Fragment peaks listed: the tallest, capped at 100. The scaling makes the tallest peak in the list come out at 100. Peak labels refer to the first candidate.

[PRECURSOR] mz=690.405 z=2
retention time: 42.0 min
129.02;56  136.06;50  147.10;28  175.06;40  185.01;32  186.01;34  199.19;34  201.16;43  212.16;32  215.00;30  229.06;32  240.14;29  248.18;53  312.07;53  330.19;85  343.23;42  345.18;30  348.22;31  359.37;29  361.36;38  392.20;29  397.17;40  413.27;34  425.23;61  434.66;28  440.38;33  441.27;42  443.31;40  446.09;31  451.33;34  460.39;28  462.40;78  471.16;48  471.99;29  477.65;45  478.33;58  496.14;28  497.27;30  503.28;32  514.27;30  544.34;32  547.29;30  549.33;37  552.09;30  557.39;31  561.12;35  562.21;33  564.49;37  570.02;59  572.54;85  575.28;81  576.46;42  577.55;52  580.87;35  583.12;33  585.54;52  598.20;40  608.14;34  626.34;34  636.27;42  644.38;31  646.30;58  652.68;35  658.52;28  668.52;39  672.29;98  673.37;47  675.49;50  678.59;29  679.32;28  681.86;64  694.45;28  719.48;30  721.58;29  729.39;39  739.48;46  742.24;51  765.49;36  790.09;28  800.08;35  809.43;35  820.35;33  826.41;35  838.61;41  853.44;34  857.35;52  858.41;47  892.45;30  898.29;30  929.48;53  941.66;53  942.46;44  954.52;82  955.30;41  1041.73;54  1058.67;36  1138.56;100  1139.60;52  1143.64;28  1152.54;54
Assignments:
| m/z | ion |
|---|---|
| 175.06 | y1 |
| 742.24 | y7 |
| 857.35 | y8 |
| 954.52 | y9 |
| 1041.73 | y10 |
| 1138.56 | y11 |
| 570.02 | y11++ |
| 215.00 | y2-NH3 |
| 441.27 | y4-H2O |
| 1139.60 | y11 M+1 |
Possible identities:
- KLPSPDGILINGR, confident
Formula: C61H106N18O18 | Monoisotopic mass: 1378.7932 Da | Bonds covered: 6 of 12 | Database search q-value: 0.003 | Neutral mass: 1378.795 Da

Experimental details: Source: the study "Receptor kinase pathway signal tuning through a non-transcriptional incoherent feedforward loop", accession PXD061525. Material from Arabidopsis thaliana was analysed. The proteins were cleaved with trypsin. Run on Orbitrap Fusion. Fragments were measured at unit resolution, so match them within 0.5 m/z.